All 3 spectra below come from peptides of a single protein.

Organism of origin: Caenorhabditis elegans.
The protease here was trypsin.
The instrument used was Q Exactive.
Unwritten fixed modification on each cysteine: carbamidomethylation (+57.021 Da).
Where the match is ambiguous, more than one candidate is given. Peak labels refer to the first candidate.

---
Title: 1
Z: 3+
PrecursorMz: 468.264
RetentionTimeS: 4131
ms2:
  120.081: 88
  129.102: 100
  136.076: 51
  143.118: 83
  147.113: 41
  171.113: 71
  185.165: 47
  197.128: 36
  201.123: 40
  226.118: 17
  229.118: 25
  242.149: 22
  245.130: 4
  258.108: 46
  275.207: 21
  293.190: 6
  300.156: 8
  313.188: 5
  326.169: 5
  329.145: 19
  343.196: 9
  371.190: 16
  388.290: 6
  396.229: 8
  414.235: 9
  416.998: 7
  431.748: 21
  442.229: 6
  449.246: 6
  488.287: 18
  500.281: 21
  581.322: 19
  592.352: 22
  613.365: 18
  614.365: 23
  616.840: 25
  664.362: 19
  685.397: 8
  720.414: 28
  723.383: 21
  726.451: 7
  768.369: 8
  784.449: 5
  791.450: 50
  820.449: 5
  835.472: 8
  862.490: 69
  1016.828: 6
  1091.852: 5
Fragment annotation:
mz,ion
592.352,y5
720.414,y6 +Q
791.450,y7 +A
396.229,y7++
862.490,y8 +A
431.748,y8++
488.287,y9++ +I
581.322,y11++ +AD
616.840,y12++ +A
171.113,b2 +VA
242.149,b3 +A
313.188,b4 +A
143.118,a2
201.123,internal-DI-CO
229.118,internal-DI
258.108,internal-AAD
300.156,internal-ADI
329.145,internal-AAAD
371.190,internal-AADI
120.081,imm(F)
Peptide candidates:
1. VAAADIAAQAAFKR (confidence 0.99)

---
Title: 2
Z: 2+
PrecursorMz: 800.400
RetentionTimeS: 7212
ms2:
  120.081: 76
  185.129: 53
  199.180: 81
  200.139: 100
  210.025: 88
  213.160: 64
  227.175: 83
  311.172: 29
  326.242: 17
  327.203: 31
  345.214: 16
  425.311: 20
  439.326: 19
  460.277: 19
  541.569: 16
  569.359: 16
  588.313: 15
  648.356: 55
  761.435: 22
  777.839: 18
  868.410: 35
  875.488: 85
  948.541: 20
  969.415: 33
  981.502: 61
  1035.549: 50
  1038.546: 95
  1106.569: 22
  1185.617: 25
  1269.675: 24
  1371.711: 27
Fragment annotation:
mz,ion
460.277,y4
648.356,y6 +ST
761.435,y7 +L
875.488,y8 +N
1038.546,y9 +Y
1185.617,y10 +F
185.129,b2 +LA
120.081,imm(F)
Peptide candidates:
1. LADDFYNLSTAELK (confidence 0.99)

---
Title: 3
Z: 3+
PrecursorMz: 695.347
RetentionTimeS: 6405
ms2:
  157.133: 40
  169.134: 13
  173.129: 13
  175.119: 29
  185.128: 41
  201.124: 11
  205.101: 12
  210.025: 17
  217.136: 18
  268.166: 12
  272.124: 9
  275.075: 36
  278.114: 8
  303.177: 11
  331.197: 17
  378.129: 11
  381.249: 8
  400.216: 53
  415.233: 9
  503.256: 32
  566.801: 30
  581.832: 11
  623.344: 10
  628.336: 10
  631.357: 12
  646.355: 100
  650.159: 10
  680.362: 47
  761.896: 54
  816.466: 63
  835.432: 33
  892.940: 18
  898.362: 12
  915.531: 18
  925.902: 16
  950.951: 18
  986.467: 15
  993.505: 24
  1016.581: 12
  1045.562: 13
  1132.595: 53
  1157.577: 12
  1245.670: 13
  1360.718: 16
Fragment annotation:
mz,ion
175.119,y1 +R
303.177,y2 +Q
503.256,y4 +AE
631.357,y5 +K
1045.562,y9
1132.595,y10 +S
566.801,y10++
1245.670,y11 +L
623.344,y11++
680.362,y12++ +N
761.896,y13++ +Y
835.432,y14++ +F
892.940,y15++ +D
185.128,b2 +LA
157.133,a2
173.129,internal-LS-CO
201.124,internal-LS
278.114,internal-YN
378.129,internal-DDF
Peptide candidates:
1. LADDFYNLSTAELKAEQR (confidence 0.99)

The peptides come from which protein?
UBX domain-containing protein 6 (ubxn-6, Q8WTJ4).

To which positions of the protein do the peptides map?
VAAADIAAQAAFKR (50-63), LADDFYNLSTAELK (288-301), LADDFYNLSTAELKAEQR (288-305).

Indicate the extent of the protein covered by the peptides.
Sequence coverage is 7% (32 of 437 residues).